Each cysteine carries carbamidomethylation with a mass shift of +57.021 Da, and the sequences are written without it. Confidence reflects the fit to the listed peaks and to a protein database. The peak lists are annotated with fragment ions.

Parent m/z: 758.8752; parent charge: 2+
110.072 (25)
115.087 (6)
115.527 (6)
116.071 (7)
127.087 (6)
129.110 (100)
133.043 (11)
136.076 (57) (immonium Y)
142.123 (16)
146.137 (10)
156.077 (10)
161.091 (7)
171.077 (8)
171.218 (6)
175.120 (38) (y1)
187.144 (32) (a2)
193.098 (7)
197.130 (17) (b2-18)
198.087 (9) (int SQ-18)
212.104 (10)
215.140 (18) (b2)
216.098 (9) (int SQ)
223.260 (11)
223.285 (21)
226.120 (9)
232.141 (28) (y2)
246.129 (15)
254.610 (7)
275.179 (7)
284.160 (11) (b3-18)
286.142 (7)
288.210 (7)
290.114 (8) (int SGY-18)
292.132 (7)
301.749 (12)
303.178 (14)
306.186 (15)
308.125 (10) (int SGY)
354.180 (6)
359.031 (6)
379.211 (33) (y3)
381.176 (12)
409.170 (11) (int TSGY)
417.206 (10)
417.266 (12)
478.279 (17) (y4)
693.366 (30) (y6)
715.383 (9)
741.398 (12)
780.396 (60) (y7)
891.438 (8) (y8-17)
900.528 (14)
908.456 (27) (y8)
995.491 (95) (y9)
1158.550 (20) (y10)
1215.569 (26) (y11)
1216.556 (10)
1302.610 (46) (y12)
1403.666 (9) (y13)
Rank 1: ITSGYSQSSQVFGR
Conf.: confident
Molecular formula: C65H101N19O23; Calculated mass: 1515.7318 Da; Error: +2.7 ppm; Cleavages seen: 12 of 13; Protein: Neurofilament light polypeptide (NEFL, P07196); Measured neutral mass: 1515.736 Da; Cleavage: one end was not made by the enzyme; Residues the ladder does not order: S9-Q10

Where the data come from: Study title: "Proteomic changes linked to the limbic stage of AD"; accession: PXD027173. This sample is of Homo sapiens origin. Conditions of this sample: material: brain tissue, entorhinal cortex; clinical group: Alzheimer's disease (Braak stage III-IV); extract: NAS-d3 chemical acetylation, unenriched peptides (global proteome and acetylome). Protease used: trypsin. Spectra were recorded on Q Exactive HF using HCD fragmentation.